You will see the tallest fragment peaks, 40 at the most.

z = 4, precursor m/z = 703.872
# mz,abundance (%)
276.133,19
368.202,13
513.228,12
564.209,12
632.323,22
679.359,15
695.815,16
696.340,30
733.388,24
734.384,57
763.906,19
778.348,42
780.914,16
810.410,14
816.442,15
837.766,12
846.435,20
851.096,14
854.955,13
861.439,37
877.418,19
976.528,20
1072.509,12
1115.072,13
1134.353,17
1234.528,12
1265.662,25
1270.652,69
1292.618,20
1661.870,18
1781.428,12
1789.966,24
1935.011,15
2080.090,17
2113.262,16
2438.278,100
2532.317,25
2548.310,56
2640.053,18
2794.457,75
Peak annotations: nothing assigned
What it could be: unidentified
Neutral mass: 2811.459 Da

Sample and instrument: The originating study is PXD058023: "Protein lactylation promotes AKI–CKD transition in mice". Taxonomy: Mus musculus. The digest was prepared with trypsin. Data acquired on timsTOF Pro. Where isotope peaks gave a fragment's charge, it was converted to its singly charged m/z.